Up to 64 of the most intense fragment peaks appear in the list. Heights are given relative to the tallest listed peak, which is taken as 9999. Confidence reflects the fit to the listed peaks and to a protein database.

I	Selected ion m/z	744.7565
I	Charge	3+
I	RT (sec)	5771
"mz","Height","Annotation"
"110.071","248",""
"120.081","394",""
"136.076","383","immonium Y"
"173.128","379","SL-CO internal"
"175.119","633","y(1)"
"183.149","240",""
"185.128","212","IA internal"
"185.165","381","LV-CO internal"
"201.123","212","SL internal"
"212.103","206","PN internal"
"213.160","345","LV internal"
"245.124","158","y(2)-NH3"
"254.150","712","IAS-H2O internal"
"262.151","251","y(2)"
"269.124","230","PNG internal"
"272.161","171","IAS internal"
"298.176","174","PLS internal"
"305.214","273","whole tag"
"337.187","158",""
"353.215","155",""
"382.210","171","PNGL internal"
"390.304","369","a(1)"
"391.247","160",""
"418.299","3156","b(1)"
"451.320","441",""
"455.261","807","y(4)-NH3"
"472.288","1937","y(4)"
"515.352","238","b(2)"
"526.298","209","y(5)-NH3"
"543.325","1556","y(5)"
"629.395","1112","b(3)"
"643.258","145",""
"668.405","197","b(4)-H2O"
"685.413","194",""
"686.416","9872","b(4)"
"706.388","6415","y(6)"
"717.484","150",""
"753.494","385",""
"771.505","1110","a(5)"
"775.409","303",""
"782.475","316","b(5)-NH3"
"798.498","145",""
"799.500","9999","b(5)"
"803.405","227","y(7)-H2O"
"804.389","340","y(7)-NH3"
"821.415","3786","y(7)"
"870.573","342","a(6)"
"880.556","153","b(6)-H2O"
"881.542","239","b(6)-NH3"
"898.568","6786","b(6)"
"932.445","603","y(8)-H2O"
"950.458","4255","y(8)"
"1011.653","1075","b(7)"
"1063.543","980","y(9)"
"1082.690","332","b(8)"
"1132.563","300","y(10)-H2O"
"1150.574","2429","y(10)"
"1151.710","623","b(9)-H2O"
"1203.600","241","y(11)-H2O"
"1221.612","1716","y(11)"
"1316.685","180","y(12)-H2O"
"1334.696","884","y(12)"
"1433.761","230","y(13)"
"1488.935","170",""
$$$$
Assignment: [+304.2071]-LPNGLVIASLEN[+0.9840]YAPLSR
Est. probability: 99%
Modifications: a TMTpro tag on the N-terminus and deamidation on N12
Elemental formula: C95[13C]7H167N23[15N]2O30
Calculated monoisotopic mass: 2231.2486 Da
Precursor error: -0.4 ppm
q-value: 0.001
Organism: Rattus norvegicus
Precursor neutral mass: 2231.248 Da

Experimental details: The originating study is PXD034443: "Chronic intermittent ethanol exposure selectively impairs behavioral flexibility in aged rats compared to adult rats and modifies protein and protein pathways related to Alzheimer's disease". The biological material was derived from Rattus norvegicus. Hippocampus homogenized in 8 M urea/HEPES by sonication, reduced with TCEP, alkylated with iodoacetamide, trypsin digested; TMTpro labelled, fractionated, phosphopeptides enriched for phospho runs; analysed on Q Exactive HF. The sample: material: hippocampus; time: aged (70 weeks old at start); tmt mix: ethanol gavage and water gavage rats; fraction: 10. Proteins were cut into peptides with trypsin. The instrument used was Q Exactive HF.